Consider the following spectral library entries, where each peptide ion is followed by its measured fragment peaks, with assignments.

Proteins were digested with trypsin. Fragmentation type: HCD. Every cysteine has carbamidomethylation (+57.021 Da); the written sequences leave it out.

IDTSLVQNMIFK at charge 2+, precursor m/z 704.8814
{147.113, 100}[y1] {159.092, 34} {171.115, 25} {175.120, 41} {183.115, 30} {199.181, 54}
{200.141, 68} {201.124, 60}[a2] {212.103, 81} {215.139, 21} {219.080, 35} {225.125, 35}
{227.175, 39} {228.135, 40} {229.119, 95}[b2] {230.078, 32} {233.165, 21} {234.125, 39}
{242.151, 39} {244.092, 26} {247.076, 47} {248.070, 22} {249.126, 30} {249.160, 31}
{260.197, 39} {261.160, 20} {277.119, 25} {277.154, 22}[y2-NH3] {284.162, 23} {286.105, 22}
{294.182, 48}[y2] {325.188, 38} {343.161, 23} {357.178, 57} {371.204, 25} {375.134, 21}
{376.149, 27} {399.188, 31}[b4-H2O] {407.265, 29}[y3] {565.312, 24} {629.378, 20} {652.350, 34}[y5]
{678.401, 20} {746.412, 58} {746.911, 64} {760.414, 34} {763.379, 34}[y6-NH3] {780.419, 65}
{781.413, 20} {812.427, 33} {853.456, 20} {858.565, 25} {879.476, 82}[y7] {935.472, 27}
{970.491, 32} {992.557, 34}[y8] {1033.535, 22} {1079.594, 34}[y9] {1083.582, 24} {1084.565, 23}
{1120.594, 27} {1148.560, 44} {1180.643, 20}[y10] {1295.655, 41}
How sure: confident, 99%

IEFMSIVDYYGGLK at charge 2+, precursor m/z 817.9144
{151.801, 5} {154.255, 5} {166.981, 5} {173.129, 11}[int(SI-CO)] {183.149, 9} {196.521, 5}
{201.123, 11}[int(SI)] {203.119, 17} {215.140, 50}[a2] {229.496, 6} {243.134, 100}[b2] {243.164, 6}
{249.124, 9}[int(EF-CO)] {251.121, 17}[int(FM-CO)] {260.199, 8}[y2] {277.121, 7}[int(EF)] {279.116, 7}[int(FM)] {314.155, 6}
{317.216, 10}[y3] {348.141, 9}[int(FMS-H2O)] {366.148, 10}[int(FMS)] {374.243, 28}[y4] {390.202, 30}[b3] {537.303, 24}[y5]
{700.369, 30}[y6] {815.397, 28}[y7] {914.463, 58}[y8] {1027.544, 20}[y9] {1114.575, 75}[y10] {1116.611, 6}
{1245.633, 29}[y11] {1246.619, 12} {1392.681, 22}[y12] {1393.703, 14}
How sure: confident, 99%

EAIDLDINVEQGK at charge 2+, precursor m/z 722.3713
{155.082, 23} {159.092, 20} {173.092, 57}[a2] {183.077, 40}[b2-H2O] {186.124, 18}[y2-H2O] {199.181, 77}
{201.087, 96}[b2] {201.124, 68}[int(ID-CO)] {204.135, 40}[y2] {210.026, 43} {211.009, 11} {212.041, 12}
{227.175, 16} {229.119, 59}[int(ID)] {230.078, 10} {250.119, 15} {261.157, 15} {263.139, 26}
{268.165, 17} {272.172, 45} {278.113, 9} {296.162, 21}[b3-H2O] {300.158, 10}[int(AID)] {314.178, 19}
{315.168, 19}[y3-NH3] {332.194, 37}[y3] {343.159, 16} {344.146, 24}[int(DLD)] {349.149, 13} {358.157, 9}
{365.182, 23} {376.222, 22} {411.190, 47}[b4-H2O] {426.199, 11} {429.200, 21}[b4] {442.222, 8}
{443.226, 23}[y4-H2O] {457.227, 10} {461.238, 54}[y4] {520.238, 9} {529.110, 10} {535.287, 29}
{560.312, 19}[y5] {657.320, 21} {670.337, 9} {674.350, 71}[y6] {680.331, 23} {704.382, 9}
{705.325, 11} {756.354, 9} {784.402, 9} {787.436, 47}[y7] {813.382, 18} {817.389, 22}
{874.213, 9} {902.461, 93}[y8] {945.456, 27} {963.390, 14} {964.378, 12} {1015.552, 43}[y9]
{1130.573, 100}[y10] {1204.529, 9} {1243.651, 15}[y11] {1245.589, 12}
How sure: confident, 99%